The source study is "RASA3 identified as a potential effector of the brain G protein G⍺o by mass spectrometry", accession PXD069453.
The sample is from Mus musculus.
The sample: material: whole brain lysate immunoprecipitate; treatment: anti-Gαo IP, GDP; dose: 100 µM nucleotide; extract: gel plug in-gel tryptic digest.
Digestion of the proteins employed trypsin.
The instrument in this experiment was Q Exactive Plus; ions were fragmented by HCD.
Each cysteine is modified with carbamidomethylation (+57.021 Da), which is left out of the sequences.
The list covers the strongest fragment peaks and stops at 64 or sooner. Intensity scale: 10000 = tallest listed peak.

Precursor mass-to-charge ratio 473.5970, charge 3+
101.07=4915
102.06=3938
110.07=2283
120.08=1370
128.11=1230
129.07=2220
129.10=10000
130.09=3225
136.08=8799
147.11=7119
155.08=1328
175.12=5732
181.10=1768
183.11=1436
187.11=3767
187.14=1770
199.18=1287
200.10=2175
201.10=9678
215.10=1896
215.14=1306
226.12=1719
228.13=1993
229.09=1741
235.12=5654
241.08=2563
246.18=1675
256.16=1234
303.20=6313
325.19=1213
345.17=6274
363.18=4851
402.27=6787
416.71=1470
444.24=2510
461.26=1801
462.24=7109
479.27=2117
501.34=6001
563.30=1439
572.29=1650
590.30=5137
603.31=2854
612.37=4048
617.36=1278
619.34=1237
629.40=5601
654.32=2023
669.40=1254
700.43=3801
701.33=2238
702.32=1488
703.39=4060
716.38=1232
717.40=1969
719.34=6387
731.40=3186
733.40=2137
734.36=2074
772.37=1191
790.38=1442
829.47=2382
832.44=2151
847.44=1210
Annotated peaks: 101.07 (imm. Q), 102.06 (imm. E), 110.07 (imm. H), 129.10 (y1-H2O), 130.09 (y1-NH3), 147.11 (y1), 200.10 (internal-AQ), 226.12 (internal-PQ), 228.13 (internal-QV), 235.12 (b2), 246.18 (y2), 256.16 (internal-VVG), 303.20 (y3), 325.19 (internal-PQV), 345.17 (b3-H2O), 363.18 (b3), 402.27 (y4), 444.24 (b4-H2O), 462.24 (b4), 479.27 (y9(2+)), 501.34 (y5), 572.29 (b5-H2O), 590.30 (b5), 612.37 (y6-NH3), 629.40 (y6), 700.43 (y7), 701.33 (b6-H2O), 702.32 (b6-NH3), 719.34 (b6), 772.37 (b7-H2O), 790.38 (b7), 829.47 (y8)
Candidates:
1) HPQVQEAQVVGVK, 0.99
Molecular formula: C62H103N19O19
Precursor error: +1.0 ppm
Cleavages seen: 11 of 12
From protein: Medium-chain acyl-CoA ligase ACSF2, mitochondrial (Acsf2, Q8VCW8)
Organism: Mus musculus
Neutral mass: 1417.769 Da
Residues whose order the peaks leave open: H1-P2